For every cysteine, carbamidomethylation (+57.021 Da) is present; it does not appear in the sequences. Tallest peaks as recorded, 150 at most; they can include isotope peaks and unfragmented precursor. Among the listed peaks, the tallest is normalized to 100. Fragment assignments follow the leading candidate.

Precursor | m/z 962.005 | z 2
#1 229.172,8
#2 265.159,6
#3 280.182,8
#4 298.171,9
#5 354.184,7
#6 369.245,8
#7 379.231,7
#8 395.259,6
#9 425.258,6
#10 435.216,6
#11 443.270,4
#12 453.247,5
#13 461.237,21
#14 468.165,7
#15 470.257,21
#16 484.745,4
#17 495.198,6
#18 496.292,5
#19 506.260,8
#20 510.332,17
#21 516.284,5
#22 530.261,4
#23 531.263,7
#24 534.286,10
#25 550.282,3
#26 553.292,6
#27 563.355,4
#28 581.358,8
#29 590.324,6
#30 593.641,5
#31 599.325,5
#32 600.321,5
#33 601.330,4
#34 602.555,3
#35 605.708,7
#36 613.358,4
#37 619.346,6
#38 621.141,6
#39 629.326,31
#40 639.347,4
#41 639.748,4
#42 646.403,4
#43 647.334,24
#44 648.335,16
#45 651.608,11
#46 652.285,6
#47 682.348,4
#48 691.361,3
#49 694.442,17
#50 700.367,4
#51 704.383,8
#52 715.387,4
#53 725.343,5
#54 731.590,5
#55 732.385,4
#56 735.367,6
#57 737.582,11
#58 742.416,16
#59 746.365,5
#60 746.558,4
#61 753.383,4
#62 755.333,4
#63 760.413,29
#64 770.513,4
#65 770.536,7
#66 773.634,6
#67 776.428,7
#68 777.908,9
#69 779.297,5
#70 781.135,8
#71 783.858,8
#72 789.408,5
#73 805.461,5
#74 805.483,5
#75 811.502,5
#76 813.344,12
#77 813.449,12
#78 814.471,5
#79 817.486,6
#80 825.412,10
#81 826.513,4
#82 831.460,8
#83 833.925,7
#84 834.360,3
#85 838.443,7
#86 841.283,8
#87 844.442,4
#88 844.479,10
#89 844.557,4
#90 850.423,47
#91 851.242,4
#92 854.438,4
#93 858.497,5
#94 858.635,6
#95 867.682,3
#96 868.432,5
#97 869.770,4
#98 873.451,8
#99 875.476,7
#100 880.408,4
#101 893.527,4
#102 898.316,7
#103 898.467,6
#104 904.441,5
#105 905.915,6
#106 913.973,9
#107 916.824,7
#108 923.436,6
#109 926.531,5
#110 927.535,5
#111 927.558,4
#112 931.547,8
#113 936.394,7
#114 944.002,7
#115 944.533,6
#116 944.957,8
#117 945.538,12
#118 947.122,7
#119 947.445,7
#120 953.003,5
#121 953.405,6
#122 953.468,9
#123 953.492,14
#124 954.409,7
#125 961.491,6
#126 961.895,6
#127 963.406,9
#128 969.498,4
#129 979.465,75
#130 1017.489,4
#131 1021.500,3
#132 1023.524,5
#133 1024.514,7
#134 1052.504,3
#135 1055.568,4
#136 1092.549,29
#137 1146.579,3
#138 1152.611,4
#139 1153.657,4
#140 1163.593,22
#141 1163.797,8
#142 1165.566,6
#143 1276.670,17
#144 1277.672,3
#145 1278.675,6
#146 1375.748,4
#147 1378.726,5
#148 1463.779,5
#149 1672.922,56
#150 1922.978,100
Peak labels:
850.423 → y8
979.465 → y9
1092.549 → y10
1163.593 → y11
1276.670 → y12
1375.748 → y13
1672.922 → y16
461.237 → b4
647.334 → b6
760.413 → b7
831.460 → b8
944.533 → b9
735.367 → y7-H2O
530.261 → b5-H2O
629.326 → b6-H2O
742.416 → b7-H2O
813.449 → b8-H2O
926.531 → b9-H2O
1055.568 → b10-H2O
1152.611 → b11-H2O
953.003 → precursor-H2O^2+
953.492 → precursor-NH3^2+
581.358 → internal PLSVLA
648.335 → b6 iso1
927.535 → b9-H2O iso1
1277.672 → y12 iso1
Call: YSPLSVLAIEPDGSIAYK
Estimated confidence: 0.90
Competing matches: none found
PTMs: none | Bonds covered: 8 of 17 | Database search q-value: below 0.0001 | Source protein: Growth/differentiation factor 9 (GDF9, Q9GK68) | Neutral mass: 1921.995 Da | Residues whose order the peaks leave open: Y1-S2, P3-L4, P11-K18

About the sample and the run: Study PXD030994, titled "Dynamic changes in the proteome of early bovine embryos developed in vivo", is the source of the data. Sample organism: Bos taurus. Experimental condition: strain: Holstein (donor dams); material: pooled embryos; setting: developed in vivo; time: 8-12 cell stage. Digestion enzyme: trypsin. Recorded on timsTOF Pro.